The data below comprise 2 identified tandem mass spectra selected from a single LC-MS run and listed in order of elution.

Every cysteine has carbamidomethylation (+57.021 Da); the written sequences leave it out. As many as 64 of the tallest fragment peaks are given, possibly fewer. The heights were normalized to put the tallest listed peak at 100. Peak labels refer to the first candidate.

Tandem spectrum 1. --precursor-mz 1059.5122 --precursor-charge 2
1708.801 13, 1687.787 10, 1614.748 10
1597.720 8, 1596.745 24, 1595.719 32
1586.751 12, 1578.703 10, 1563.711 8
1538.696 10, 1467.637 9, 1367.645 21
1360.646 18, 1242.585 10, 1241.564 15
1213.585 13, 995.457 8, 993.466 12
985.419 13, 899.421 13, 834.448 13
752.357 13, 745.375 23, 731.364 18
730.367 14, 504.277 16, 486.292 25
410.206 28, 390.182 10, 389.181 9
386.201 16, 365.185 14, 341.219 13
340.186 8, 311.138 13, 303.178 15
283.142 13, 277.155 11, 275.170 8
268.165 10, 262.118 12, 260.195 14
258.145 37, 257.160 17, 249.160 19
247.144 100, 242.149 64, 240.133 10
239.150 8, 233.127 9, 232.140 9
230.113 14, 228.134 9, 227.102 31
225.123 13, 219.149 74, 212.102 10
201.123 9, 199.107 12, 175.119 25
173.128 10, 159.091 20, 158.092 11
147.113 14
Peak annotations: {"y1+": 147.113, "int(PE-CO)": 199.107, "int(NP)": 212.102, "a2+": 219.149, "int(PE)": 227.102, "int(LGG)": 228.134, "int(TQ)": 230.113, "b2+": 247.144, "int(YL-CO)": 249.160, "y2-H2O+": 257.160, "y2-NH3+": 258.145, "y2+": 275.170, "int(YL)": 277.155, "int(FY-CO)": 283.142, "int(FY)": 311.138, "int(PEI)": 340.186, "y3-NH3+": 386.201, "b3+": 410.206, "y4+": 504.277, "y6+": 730.367, "a11+": 1213.585, "b11+": 1241.564, "y11+": 1367.645, "y13+": 1538.696, "y14-NH3+": 1578.703, "a14+": 1586.751, "y14+": 1595.719, "b14-H2O+": 1596.745, "b14-NH3+": 1597.720, "b14+": 1614.748, "y15+": 1708.801}
Possible sequences:
#1 VFYLGGNPEIEFPETQQK with a sodium ion in place of a proton (+21.982 Da) (unlocalised) (prob. 0.90)

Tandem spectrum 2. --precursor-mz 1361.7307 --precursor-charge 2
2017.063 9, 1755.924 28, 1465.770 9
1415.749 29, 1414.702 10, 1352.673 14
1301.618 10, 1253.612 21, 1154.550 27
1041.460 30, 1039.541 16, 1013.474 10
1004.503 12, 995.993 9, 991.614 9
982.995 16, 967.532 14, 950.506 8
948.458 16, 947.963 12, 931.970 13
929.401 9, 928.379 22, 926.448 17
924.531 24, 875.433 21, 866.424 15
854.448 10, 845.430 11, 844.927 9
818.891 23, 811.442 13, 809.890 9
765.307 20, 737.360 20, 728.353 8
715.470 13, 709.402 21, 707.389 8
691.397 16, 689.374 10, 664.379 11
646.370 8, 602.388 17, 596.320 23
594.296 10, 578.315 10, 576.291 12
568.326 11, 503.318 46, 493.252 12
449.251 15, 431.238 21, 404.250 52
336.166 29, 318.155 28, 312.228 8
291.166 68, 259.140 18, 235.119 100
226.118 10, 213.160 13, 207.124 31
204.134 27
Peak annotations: {"y2+": 204.134, "b2+": 259.140, "y3+": 291.166, "int(LVV)": 312.228, "int(PHT-H2O)": 318.155, "int(PHT)": 336.166, "y4+": 404.250, "int(PHTI)": 449.251, "b4+": 493.252, "y5+": 503.318, "b5-H2O+": 576.291, "b5+": 594.296, "int(PHTIF)": 596.320, "y6+": 602.388, "b6-H2O+": 689.374, "b6+": 707.389, "int(PHTIFL)": 709.402, "y7+": 715.470, "b7+": 854.448, "b15++": 866.424, "b16++": 947.963, "b16++ isotope": 948.458, "b8-NH3+": 950.506, "b8+": 967.532, "y9+": 991.614, "b17-NH3++": 995.993, "b17++": 1004.503, "y16+": 1755.924}
Possible sequences:
#1 SK[+43.0058]PHTIFLPQHTDADYILVVLSGK (prob. 0.85)

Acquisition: Digest: trypsin. For these spectra the fragmentation method was HCD.